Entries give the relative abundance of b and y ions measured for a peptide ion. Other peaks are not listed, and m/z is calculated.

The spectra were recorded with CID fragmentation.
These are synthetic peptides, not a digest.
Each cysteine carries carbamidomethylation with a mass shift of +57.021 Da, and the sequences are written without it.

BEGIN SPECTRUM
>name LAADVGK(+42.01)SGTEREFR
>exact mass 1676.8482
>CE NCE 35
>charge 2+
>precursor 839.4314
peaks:
- (322.187 | 15) y2
- (371.193 | 2) b4
- (451.230 | 3) y3
- (470.261 | 1) b5
- (536.269 | 1) b11²⁺
- (576.294 | 2) y9²⁺
- (604.805 | 4) y10²⁺
- (607.331 | 7) y4
- (654.339 | 100) y11²⁺
- (678.841 | 1) b13²⁺
- (697.388 | 2) b7
- (711.852 | 6) y12²⁺
- (747.371 | 2) y13²⁺
- (782.889 | 1) y14²⁺
- (894.443 | 1) y7
- (981.475 | 2) y8
- (1071.532 | 2) b11
- (1227.633 | 2) b12
- (1356.675 | 16) b13
- (1503.744 | 4) b14
END SPECTRUM

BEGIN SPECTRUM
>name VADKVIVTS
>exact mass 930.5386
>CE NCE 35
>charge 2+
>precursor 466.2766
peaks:
- (171.113 | 13) b2
- (207.098 | 43) y2
- (207.621 | 3) b4²⁺
- (286.140 | 2) b3
- (306.166 | 21) y3
- (323.710 | 1) y6²⁺
- (363.231 | 3) b7²⁺
- (381.224 | 5) y7²⁺
- (413.755 | 100) b8²⁺
- (414.235 | 47) b4
- (416.742 | 3) y8²⁺
- (419.250 | 9) y4
- (513.303 | 10) b5
- (518.318 | 2) y5
- (626.387 | 50) b6
- (646.413 | 8) y6
- (725.456 | 97) b7
- (761.440 | 34) y7
- (826.503 | 35) b8
- (832.477 | 7) y8
END SPECTRUM

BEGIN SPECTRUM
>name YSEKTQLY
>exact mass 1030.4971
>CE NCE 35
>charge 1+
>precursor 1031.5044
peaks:
- (380.145 | 2) b3
- (508.240 | 8) b4
- (609.288 | 14) b5
- (652.366 | 8) y5
- (737.346 | 21) b6
- (781.409 | 6) y6
- (850.430 | 100) b7
- (868.441 | 3) y7
END SPECTRUM

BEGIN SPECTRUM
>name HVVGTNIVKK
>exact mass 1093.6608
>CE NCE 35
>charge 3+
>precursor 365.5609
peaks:
- (147.113 | 42) y1
- (187.642 | 8) y3²⁺
- (197.116 | 8) b4²⁺
- (237.135 | 50) b2
- (244.184 | 25) y4²⁺
- (247.640 | 8) b5²⁺
- (275.208 | 25) y2
- (301.205 | 50) y5²⁺
- (304.661 | 25) b6²⁺
- (336.203 | 25) b3
- (351.729 | 50) y6²⁺
- (361.203 | 17) b7²⁺
- (374.276 | 100) y3
- (380.240 | 17) y7²⁺
- (393.224 | 25) b4
- (410.737 | 25) b8²⁺
- (429.774 | 100) y8²⁺
- (474.785 | 42) b9²⁺
- (479.308 | 50) y9²⁺
- (487.360 | 50) y4
- (494.272 | 25) b5
- (601.403 | 17) y5
- (608.315 | 83) b6
- (721.399 | 8) b7
END SPECTRUM

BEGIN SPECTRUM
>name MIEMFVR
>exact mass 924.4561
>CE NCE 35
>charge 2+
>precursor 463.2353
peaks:
- (175.119 | 3) y1
- (245.132 | 27) b2
- (274.187 | 3) y2
- (374.174 | 10) b3
- (397.715 | 2) y6²⁺
- (421.256 | 8) y3
- (505.215 | 3) b4
- (552.296 | 17) y4
- (652.283 | 2) b5
- (681.339 | 100) y5
- (751.352 | 2) b6
- (794.423 | 10) y6
END SPECTRUM

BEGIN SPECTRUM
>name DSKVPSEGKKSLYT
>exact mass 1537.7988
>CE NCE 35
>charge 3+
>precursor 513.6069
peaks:
- (203.066 | 3) b2
- (283.129 | 8) y2
- (331.161 | 8) b3
- (398.732 | 66) y7²⁺
- (430.230 | 34) b4
- (463.253 | 13) y8²⁺
- (464.740 | 61) b9²⁺
- (483.245 | 8) y4
- (506.769 | 5) y9²⁺
- (527.282 | 3) b5
- (555.295 | 76) y10²⁺
- (572.304 | 5) b11²⁺
- (604.830 | 100) y11²⁺
- (611.340 | 13) y5
- (614.314 | 5) b6
- (628.846 | 16) b12²⁺
- (668.877 | 45) y12²⁺
- (710.378 | 68) b13²⁺
- (712.393 | 5) y13²⁺
- (743.357 | 13) b7
- (796.456 | 5) y7
END SPECTRUM

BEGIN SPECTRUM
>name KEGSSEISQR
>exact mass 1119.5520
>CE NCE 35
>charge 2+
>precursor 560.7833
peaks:
- (175.119 | 9) y1
- (245.119 | 4) b5²⁺
- (258.145 | 7) b2
- (303.178 | 4) y2
- (309.640 | 2) b6²⁺
- (315.166 | 1) b3
- (390.210 | 25) y3
- (402.198 | 7) b4
- (432.215 | 7) y8²⁺
- (473.727 | 10) b9²⁺
- (489.230 | 17) b5
- (503.294 | 37) y4
- (618.273 | 12) b6
- (632.336 | 14) y5
- (719.368 | 25) y6
- (731.357 | 12) b7
- (806.400 | 11) y7
- (818.389 | 3) b8
- (863.422 | 85) y8
- (946.448 | 8) b9
- (992.464 | 100) y9
END SPECTRUM

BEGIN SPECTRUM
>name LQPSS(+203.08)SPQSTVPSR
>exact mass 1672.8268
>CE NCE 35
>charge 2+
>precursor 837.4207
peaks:
- (242.150 | 5) b2
- (359.204 | 30) y3
- (458.272 | 7) y4
- (559.320 | 2) y5
- (646.352 | 3) y6
- (716.849 | 100) y12²⁺
- (780.879 | 1) y13²⁺
- (871.463 | 17) y8
- (958.495 | 6) y9
- (1248.607 | 1) y10
- (1315.638 | 2) b11
- (1432.691 | 27) y12
END SPECTRUM

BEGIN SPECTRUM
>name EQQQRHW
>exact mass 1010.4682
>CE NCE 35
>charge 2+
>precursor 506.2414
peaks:
- (205.097 | 5) y1
- (342.156 | 4) y2
- (377.691 | 4) y5²⁺
- (404.196 | 7) b6²⁺
- (441.720 | 5) y6²⁺
- (498.257 | 100) y3
- (626.316 | 3) y4
- (670.327 | 1) b5
- (754.374 | 3) y5
- (807.386 | 4) b6
END SPECTRUM

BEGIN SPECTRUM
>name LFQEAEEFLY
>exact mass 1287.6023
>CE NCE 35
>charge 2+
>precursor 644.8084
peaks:
- (182.081 | 5) y1
- (261.160 | 9) b2
- (295.165 | 14) y2
- (389.218 | 5) b3
- (442.234 | 16) y3
- (518.261 | 9) b4
- (571.276 | 91) y4
- (589.298 | 26) b5
- (700.319 | 27) y5
- (718.341 | 100) b6
- (771.356 | 7) y6
- (847.383 | 29) b7
- (900.399 | 6) y7
- (994.452 | 37) b8
- (1107.536 | 76) b9
END SPECTRUM

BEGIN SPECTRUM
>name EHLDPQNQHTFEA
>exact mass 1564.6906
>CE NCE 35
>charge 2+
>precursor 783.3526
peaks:
- (267.109 | 8) b2
- (366.166 | 3) y3
- (380.193 | 11) b3
- (467.214 | 2) y4
- (495.220 | 30) b4
- (536.246 | 2) y9²⁺
- (550.249 | 1) b9²⁺
- (592.273 | 7) b5
- (600.773 | 6) b10²⁺
- (604.273 | 8) y5
- (650.302 | 1) y11²⁺
- (674.307 | 18) b11²⁺
- (718.831 | 8) y12²⁺
- (720.331 | 8) b6
- (732.331 | 4) y6
- (738.829 | 52) b12²⁺
- (834.374 | 4) b7
- (846.374 | 7) y7
- (962.433 | 6) b8
- (974.433 | 1) y8
- (1071.485 | 100) y9
- (1099.492 | 7) b9
- (1186.512 | 20) y10
- (1200.539 | 3) b10
- (1299.596 | 13) y11
END SPECTRUM

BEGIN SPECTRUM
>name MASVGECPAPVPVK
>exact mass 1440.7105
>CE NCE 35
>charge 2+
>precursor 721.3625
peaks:
- (246.181 | 1) y2
- (290.117 | 4) b3
- (343.234 | 71) y3
- (389.185 | 3) b4
- (434.241 | 2) y8²⁺
- (442.302 | 2) y4
- (446.207 | 4) b5
- (498.763 | 2) y9²⁺
- (527.273 | 3) y10²⁺
- (539.355 | 29) y5
- (575.249 | 9) b6
- (576.808 | 10) y11²⁺
- (610.392 | 3) y6
- (620.324 | 43) y12²⁺
- (655.842 | 7) y13²⁺
- (707.445 | 55) y7
- (735.280 | 7) b7
- (832.333 | 2) b8
- (867.476 | 47) y8
- (903.370 | 18) b9
- (996.518 | 20) y9
- (1053.540 | 90) y10
- (1099.491 | 100) b11
- (1152.608 | 12) y11
- (1239.640 | 8) y12
- (1295.612 | 16) b13
- (1310.677 | 1) y13
END SPECTRUM